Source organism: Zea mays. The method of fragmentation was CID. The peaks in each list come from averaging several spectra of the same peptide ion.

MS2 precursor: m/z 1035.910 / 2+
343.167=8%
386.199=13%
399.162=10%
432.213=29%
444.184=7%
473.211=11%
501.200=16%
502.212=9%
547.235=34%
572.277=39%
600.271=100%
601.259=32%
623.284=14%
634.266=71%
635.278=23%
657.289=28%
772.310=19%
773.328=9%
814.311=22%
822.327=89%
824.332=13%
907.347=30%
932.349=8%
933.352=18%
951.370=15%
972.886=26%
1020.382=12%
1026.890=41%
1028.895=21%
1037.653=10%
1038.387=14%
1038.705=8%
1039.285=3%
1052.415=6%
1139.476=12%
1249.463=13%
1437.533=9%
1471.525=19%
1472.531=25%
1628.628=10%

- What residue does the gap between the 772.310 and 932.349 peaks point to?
  The residue mass of cysteine (C) with carbamidomethylation is 160.031, which matches the gap of 160.039.

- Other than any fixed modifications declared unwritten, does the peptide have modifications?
  Yes, this peptide carries carbamidomethylation on C9.

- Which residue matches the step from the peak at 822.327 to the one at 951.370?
  Difference 129.043, in line with glutamate (E) (residue mass 129.043).

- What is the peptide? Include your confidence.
  GAEWGVGDC[Carbamidomethyl]STEGMSDQER, probability 99%

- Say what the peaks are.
  int(WGV) (343.17), y3 (432.21), b4 (444.18), a5 (473.21), b5 (501.20), b5 13C (502.21), y4 (547.24), a6 (572.28), b6 (600.27), y5 (634.27), y5 13C (635.28), b7 (657.29), b8 (772.31), y15++ (814.31), y7 (822.33), y16++ (907.35), b9 (932.35), y8-H2O (933.35), y8 (951.37), precursor-H2O++ (1026.89), y9 (1052.42), b12 (1249.46), b14 (1437.53), y13 (1471.53), y13 13C (1472.53)

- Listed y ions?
  y3, y4, y5, y7, y8, y9, y13, y15 and y16.

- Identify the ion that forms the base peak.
  That's b6 at m/z 600.271, in other words the first 6 residues (GAEWGV), charge 1+.

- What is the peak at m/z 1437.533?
  That's b14 at m/z 1437.533, in other words the first 14 residues (GAEWGVGDCSTEGM), charge 1+.

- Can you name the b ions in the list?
  b4, b5, b6, b7, b8, b9, b12 and b14.